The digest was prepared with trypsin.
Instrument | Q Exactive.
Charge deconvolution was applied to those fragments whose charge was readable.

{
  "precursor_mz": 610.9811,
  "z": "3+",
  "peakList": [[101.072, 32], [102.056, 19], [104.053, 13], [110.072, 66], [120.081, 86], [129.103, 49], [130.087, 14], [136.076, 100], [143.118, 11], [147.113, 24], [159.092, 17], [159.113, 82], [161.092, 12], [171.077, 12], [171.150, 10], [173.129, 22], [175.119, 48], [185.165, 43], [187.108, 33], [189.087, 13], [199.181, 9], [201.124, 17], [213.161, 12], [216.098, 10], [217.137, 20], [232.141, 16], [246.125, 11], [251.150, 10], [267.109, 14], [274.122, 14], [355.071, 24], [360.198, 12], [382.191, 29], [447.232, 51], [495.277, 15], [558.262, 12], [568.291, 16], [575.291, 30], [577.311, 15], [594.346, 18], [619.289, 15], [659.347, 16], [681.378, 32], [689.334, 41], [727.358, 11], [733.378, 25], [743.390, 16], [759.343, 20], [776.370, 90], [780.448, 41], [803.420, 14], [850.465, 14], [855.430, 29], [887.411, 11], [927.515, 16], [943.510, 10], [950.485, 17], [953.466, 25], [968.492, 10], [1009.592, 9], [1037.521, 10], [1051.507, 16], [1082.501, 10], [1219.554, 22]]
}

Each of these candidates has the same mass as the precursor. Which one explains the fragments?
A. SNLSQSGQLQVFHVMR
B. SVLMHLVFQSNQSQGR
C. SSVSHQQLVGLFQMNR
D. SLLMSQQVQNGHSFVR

(B)

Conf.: 99%
Matched peaks:
175.119	y_1
232.141	y_2
360.198	y_3
447.232	y_4
575.291	y_5
689.334	y_6
776.370	y_7
187.108	b_2
568.291	b_5
681.378	b_6
780.448	b_7
927.515	b_8
558.262	y_5-NH3
759.343	y_7-NH3
159.113	a_2
185.165	internal VL-CO
213.161	internal VL
216.098	internal QS
251.150	internal HL
382.191	internal LMH
495.277	internal LMHL
101.072	imm(Q)
104.053	imm(M)
110.072	imm(H)
120.081	imm(F)